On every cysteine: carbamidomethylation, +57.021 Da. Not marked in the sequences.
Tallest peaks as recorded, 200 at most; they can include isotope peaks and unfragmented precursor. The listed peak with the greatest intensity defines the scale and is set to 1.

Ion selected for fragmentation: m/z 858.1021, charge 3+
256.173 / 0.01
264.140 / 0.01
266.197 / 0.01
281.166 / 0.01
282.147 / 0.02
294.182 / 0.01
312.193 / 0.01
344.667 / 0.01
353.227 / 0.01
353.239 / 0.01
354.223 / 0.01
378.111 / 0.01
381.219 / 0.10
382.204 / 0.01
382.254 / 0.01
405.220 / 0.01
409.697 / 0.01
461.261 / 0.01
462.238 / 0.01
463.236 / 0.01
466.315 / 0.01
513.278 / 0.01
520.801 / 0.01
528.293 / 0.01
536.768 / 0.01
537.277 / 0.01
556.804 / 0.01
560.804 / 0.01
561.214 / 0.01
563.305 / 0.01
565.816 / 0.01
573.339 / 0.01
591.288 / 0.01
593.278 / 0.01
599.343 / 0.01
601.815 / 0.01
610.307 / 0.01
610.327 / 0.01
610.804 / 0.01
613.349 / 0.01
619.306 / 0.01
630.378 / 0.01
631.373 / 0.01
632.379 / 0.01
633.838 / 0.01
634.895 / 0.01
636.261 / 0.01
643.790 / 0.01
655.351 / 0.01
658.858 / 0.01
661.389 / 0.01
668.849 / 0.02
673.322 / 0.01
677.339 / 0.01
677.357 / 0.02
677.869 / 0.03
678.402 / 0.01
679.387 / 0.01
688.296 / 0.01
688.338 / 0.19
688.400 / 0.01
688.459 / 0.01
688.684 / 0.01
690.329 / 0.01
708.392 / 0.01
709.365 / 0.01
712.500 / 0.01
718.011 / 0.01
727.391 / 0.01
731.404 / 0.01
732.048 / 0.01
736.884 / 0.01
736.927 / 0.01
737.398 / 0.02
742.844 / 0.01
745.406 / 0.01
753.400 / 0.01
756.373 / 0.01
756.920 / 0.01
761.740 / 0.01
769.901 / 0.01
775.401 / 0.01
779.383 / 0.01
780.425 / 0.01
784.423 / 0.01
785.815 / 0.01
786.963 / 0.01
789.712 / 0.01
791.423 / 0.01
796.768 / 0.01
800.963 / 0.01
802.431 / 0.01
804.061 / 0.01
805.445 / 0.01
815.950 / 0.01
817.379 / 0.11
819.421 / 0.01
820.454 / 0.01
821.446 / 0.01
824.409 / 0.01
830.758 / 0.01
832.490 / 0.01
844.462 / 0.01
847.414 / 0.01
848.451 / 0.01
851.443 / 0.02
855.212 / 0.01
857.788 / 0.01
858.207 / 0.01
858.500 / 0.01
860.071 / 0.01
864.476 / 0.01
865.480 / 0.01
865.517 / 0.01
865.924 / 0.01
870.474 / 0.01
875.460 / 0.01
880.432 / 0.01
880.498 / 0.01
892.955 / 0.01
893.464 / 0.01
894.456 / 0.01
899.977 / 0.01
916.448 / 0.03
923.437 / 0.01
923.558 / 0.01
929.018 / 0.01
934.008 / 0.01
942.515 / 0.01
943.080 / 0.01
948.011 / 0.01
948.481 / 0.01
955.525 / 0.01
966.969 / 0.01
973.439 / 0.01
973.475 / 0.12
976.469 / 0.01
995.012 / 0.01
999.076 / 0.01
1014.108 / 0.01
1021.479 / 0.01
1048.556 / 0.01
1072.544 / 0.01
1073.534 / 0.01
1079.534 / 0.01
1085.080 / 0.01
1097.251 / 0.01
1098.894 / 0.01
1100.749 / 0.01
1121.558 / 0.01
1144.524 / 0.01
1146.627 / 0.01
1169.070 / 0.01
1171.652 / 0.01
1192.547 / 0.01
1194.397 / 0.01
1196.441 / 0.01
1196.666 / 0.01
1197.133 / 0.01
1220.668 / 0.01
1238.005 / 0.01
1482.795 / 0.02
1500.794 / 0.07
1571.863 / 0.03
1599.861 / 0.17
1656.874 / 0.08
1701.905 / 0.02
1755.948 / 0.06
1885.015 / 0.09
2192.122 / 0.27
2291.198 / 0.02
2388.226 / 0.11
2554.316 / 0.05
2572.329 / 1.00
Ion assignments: 405.220 (y3), 462.238 (y4), 591.288 (y5), 688.338 (y6), 344.667 (y6 2+), 817.379 (y7), 916.448 (y8), 973.475 (y9), 1072.544 (y10), 536.768 (y10 2+), 610.307 (y11 2+), 2192.122 (y20), 2291.198 (y21), 2388.226 (y22), 282.147 (b3), 381.219 (b4), 678.402 (b7), 563.305 (b11 2+), 677.357 (b13 2+), 1500.794 (b14), 1599.861 (b15), 1656.874 (b16), 1755.948 (b17), 1885.015 (b18), 865.924 (y16-NH3 2+), 264.140 (b3-H2O), 864.476 (b9-H2O), 668.849 (b13-NH3 2+), 1482.795 (b14-H2O), 791.423 (b15-H2O 2+), 934.008 (b18-H2O 2+), 1571.863 (a15), 2572.329 (prec), 610.804 (y11 2+ isotope), 865.480 (b9-H2O isotope)
Call: SPPVPSLFGKDVEFVGVEPEGTER
Posterior probability: 90%
Mods: none; Matched intensity: 73%

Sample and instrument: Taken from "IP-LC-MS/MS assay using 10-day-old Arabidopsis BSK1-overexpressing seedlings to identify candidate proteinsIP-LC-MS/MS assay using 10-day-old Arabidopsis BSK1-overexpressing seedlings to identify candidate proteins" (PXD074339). The sample was sourced from Arabidopsis thaliana. Sample details: material: seedlings; time: 10 days; extract: anti-GFP immunoprecipitation. The proteins had been digested by trypsin. MS instrument: timsTOF Pro | fragmentation: CID.